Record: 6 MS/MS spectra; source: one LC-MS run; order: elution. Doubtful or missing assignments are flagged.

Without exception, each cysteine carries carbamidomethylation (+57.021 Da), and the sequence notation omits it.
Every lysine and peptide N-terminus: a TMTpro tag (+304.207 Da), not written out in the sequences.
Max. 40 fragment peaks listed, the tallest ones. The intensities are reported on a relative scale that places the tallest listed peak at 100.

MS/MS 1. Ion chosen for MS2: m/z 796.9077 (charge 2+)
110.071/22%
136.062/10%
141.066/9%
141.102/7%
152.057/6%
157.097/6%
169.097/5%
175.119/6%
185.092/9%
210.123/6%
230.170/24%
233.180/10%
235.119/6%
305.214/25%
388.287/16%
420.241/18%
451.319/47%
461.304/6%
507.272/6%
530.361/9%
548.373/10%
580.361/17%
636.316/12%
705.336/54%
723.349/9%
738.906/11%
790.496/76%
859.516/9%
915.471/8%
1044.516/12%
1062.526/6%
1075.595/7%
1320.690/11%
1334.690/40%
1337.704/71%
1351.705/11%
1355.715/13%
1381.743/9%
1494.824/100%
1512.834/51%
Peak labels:
  451.32 y1 +K
  580.36 y2 +E
  790.50 y4 +PI
  420.24 b1 +D
  507.27 b2 +S
  636.32 b3 +E
  859.52 y5-H3PO4
  1075.60 y7-H3PO4
  705.34 b4-H3PO4
  915.47 b6-H3PO4
  1044.52 b7-H3PO4
  305.21 cleaved tag
Candidate: DSES[Phospho]PIEK
Est. probability: 0.99
Mods: phosphorylation on S4
Molecular formula: C53[13C]14H112N11[15N]4O26P
Error: +1.1 ppm
From protein: Microtubule-associated protein 1B (Map1b, P15205)
Position in protein: 1379-1386

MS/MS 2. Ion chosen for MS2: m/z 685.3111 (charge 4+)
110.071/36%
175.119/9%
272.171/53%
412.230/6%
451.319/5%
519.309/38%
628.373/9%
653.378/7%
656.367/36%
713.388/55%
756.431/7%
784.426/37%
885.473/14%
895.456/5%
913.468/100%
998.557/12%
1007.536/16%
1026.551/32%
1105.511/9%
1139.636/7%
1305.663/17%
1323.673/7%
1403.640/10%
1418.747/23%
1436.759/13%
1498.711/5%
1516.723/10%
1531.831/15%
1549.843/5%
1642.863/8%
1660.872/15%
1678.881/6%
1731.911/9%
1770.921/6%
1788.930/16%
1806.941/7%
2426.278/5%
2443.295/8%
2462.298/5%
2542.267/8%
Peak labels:
  175.12 y1 +R
  272.17 y2 +P
  519.31 b2 +VD
  656.37 b3 +H
  713.39 b4 +G
  784.43 b5 +A
  913.47 b6 +E
  1026.55 b7 +I
  1139.64 b8 +I
  412.23 y4-H3PO4
  1105.51 y10-H3PO4
  895.46 b6-H2O
  628.37 a3
  756.43 a5
  885.47 a6
  998.56 a7
  110.07 imm H
Candidate: VDHGAEIITQS[Phospho]PSRS[Phospho]SVAS[Phospho]PR
Est. probability: 0.25
Also possible: VDHGAEIITQS[Phospho]PS[Phospho]RSSVAS[Phospho]PR, probability 0.25; VDHGAEIITQS[Phospho]PSRSS[Phospho]VAS[Phospho]PR, probability 0.25

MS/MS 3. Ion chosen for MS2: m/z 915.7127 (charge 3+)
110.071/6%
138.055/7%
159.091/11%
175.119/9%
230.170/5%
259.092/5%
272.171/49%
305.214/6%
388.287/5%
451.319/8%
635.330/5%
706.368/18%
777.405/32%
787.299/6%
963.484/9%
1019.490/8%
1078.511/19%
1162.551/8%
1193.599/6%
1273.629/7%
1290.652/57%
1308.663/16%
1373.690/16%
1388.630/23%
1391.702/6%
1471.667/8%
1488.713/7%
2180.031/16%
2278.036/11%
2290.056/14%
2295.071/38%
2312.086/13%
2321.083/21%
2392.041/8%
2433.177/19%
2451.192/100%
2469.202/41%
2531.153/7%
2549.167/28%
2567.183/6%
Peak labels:
  175.12 y1 +R
  272.17 y2 +P
  635.33 b4
  706.37 b5 +A
  777.41 b6 +A
  963.48 b7 +W
  1078.51 b8 +D
  1388.63 y12-H3PO4
  159.09 imm W
  305.21 cleaved tag
Candidate: SEGGAAWDT[Phospho]PGAS[Phospho]QEELRS[Phospho]PR
Est. probability: 0.85
Mods: phosphorylation on T9, phosphorylation on S13 and phosphorylation on S19
Molecular formula: C99[13C]7H169N30[15N]2O47P3
Error: -1.6 ppm
From protein: Striated muscle-specific serine/threonine-protein kinase (Speg, Q63638)
Position in protein: 445-465

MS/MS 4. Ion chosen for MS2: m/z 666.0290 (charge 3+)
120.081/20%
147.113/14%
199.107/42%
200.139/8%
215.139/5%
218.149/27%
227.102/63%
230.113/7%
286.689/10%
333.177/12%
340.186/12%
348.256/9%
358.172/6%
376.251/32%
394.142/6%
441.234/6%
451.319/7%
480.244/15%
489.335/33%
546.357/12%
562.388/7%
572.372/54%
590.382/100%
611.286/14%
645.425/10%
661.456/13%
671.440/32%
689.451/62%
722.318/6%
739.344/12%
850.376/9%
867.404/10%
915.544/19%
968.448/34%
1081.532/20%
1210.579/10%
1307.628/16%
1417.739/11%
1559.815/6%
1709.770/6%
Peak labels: no assignments
Candidate: unknown

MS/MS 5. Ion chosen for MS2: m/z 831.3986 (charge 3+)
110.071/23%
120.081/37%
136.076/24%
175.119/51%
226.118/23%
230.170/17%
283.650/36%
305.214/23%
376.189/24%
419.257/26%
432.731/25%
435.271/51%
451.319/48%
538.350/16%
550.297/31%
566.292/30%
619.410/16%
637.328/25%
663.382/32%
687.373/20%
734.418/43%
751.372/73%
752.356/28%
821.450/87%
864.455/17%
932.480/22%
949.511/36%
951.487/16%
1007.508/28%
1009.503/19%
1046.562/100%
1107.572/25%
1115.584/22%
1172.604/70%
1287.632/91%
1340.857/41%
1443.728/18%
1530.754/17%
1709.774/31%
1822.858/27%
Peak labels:
  175.12 y1 +R
  435.27 y3 +FI
  550.30 y4 +D
  663.38 y5 +L
  734.42 y6 +A
  821.45 y7 +S
  949.51 y8 +Q
  1046.56 y9 +P
  419.26 b1 +N
  566.29 b2 +M[Oxidation]
  637.33 b3 +A
  751.37 b4 +N
  864.46 b5 +L
  951.49 b6 +S
  1107.57 b8 +GV
  932.48 y8-NH3
  1115.58 y10-H3PO4
  1172.60 y11-H3PO4
  1287.63 y12-H3PO4
  1443.73 y14-H3PO4
  1530.75 y15-H3PO4
  687.37 b4-CH4SO
  226.12 int PQ
  376.19 int LDF
  120.08 imm F
  305.21 cleaved tag
Candidate: NM[Oxidation]ANLSGVN[Deamidated]GS[Phospho]PQSALDFIR
Est. probability: 0.90
Mods: oxidation on M2, deamidation on N9 and phosphorylation on S11
Molecular formula: C96[13C]7H168N27[15N]2O38PS
Error: +0.0 ppm
From protein: Glutamate receptor ionotropic, NMDA 2B (Grin2b, Q00960)
Position in protein: 907-926

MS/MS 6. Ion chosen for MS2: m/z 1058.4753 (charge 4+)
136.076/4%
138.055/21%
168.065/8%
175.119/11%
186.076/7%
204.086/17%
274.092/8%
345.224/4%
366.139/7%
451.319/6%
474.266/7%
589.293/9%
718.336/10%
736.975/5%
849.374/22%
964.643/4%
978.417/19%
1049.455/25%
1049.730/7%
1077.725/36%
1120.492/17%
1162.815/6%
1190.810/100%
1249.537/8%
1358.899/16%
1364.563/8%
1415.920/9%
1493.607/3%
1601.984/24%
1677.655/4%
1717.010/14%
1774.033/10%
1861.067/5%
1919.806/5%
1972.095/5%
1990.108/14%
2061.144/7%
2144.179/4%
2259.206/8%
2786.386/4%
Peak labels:
  175.12 y1 +R
  345.22 y3 +AV
  474.27 y4 +E
  589.29 y5 +D
  718.34 y6 +E
  849.37 y7 +M
  978.42 y8 +E
  1049.46 y9 +A
  1120.49 y10 +A
  1249.54 y11 +E
  1364.56 y12 +D
  1493.61 y13 +E
  964.64 b4
  1077.73 b5 +L
  1190.81 b6 +L
  1358.90 b8 +PA
  1415.92 b9 +G
  736.98 b10++ +G
  1601.98 b11 +E
  1717.01 b12 +N[Deamidated]
  1774.03 b13 +G
  1677.66 y15-H2O
  1972.10 b15-H3PO4
  1049.73 a5
  1162.82 a6
Candidate: KLGGLLPAGGEN[Deamidated]GS[Phospho]EAT[Phospho]DVSDEDEAAEMEDEAVR
Est. probability: 0.90
Mods: deamidation on N12, phosphorylation on S14 and phosphorylation on T17
Molecular formula: C156[13C]14H276N40[15N]4O74P2S
Error: -0.3 ppm
From protein: Phosphoinositide phospholipase C (Plcd1, A0A8I5Y0I7)
Position in protein: 441-474

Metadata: Material from Rattus norvegicus was analysed. Recorded for this sample: material: hippocampus; time: aged (70 weeks old at start); extract: phosphopeptide enrichment; tmt mix: ethanol gavage and water gavage rats; fraction: 11. Proteolysis was carried out with trypsin. Acquired on Q Exactive HF.